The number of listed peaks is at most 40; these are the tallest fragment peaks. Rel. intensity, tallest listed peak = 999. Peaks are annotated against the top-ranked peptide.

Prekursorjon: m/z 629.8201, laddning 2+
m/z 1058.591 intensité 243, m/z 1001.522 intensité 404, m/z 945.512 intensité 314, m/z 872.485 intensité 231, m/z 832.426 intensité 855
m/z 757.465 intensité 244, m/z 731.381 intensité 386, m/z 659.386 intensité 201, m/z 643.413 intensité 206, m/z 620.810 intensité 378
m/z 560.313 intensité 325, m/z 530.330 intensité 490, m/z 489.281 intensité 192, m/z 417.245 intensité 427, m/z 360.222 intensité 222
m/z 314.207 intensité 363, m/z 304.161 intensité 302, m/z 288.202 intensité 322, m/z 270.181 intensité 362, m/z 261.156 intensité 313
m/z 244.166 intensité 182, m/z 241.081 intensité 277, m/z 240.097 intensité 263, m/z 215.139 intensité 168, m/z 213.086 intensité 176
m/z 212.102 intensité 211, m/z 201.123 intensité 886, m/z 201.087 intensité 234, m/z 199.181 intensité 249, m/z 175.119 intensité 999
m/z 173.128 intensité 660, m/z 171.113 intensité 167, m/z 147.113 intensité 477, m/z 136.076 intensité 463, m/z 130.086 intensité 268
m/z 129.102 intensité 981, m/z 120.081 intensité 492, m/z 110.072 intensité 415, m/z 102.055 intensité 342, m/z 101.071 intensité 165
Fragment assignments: 101.071 [a1]; 102.055 [imm(E)]; 175.119 [y1]; 240.097 [b2-H2O]; 241.081 [b2-NH3]; 304.161 [y2]; 417.245 [y3]; 530.330 [y4]; 620.810 [precursor-H2O++]; 643.413 [y5]; 872.485 [y7]; 1001.522 [y8]
Call: QEEDNLLIER - 99%
Modified residues: none | Elemental formula: C52H87N15O21 | Error: +4.4 ppm | Bond coverage: 7 of 9 | Species: Homo sapiens | Precursor neutral mass: 1257.626 Da | Residues whose order the peaks leave open: Q1-E2, D4-N5
Apparently also in the isolation window: TVLITGANSGLGR, 2+, precursor 629.86. Ions: 201.123 [b2]; 314.207 [b3]; 489.281 [y5]; 731.381 [y8]; 832.426 [y9]; 945.512 [y10]; 1058.591 [y11]

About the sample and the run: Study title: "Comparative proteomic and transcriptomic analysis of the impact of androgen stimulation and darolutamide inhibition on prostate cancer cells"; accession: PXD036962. organism=Homo sapiens. Sample details: strain: VCaP; material: prostate cancer cell line. The proteins were cleaved with trypsin. Fragmentation by HCD; spectra measured on Q Exactive Plus.